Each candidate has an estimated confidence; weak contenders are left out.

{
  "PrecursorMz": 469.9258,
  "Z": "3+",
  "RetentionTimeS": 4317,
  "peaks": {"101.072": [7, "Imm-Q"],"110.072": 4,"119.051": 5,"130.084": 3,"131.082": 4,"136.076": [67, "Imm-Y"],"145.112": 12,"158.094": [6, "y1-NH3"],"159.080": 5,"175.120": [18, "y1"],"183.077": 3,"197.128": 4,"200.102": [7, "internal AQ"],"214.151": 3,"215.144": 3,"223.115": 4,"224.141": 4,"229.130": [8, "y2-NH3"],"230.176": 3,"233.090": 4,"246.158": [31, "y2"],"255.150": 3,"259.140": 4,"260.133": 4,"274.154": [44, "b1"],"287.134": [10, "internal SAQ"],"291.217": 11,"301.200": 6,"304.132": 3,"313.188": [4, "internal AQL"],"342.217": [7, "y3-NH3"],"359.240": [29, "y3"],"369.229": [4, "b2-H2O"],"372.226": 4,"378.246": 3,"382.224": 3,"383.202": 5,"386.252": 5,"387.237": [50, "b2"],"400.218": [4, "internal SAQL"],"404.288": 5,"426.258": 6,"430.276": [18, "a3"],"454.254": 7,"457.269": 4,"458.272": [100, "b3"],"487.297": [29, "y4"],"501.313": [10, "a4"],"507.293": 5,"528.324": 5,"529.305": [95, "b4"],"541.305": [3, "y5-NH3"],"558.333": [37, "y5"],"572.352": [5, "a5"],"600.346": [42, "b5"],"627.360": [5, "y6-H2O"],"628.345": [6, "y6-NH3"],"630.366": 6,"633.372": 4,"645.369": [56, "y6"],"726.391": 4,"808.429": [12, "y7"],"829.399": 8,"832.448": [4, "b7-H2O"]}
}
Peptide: (+144.10)-ELAAAYSAQLAR (99%)
PTMs: an iTRAQ 4-plex tag on the N-terminus
Theoretical neutral mass: 1406.7640 Da
Mass error: -6.0 ppm
Explained intensity: 81%
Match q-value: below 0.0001
Protein: Triosephosphate isomerase (tpiA, B7J7U7)
Location: 193-204
Measured neutral mass: 1406.756 Da

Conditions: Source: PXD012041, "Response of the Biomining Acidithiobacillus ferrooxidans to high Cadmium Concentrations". The sample was sourced from Acidithiobacillus ferrooxidans ATCC 53993. Experimental condition: strain: ATCC 53993; material: cells; itraq mix: control (114), adapted to 100 mM CdSO4 (115), 60 min shock in 75 mM CdSO4 (116). Digestion of the proteins employed trypsin. Instrument for these spectra: TripleTOF 5600.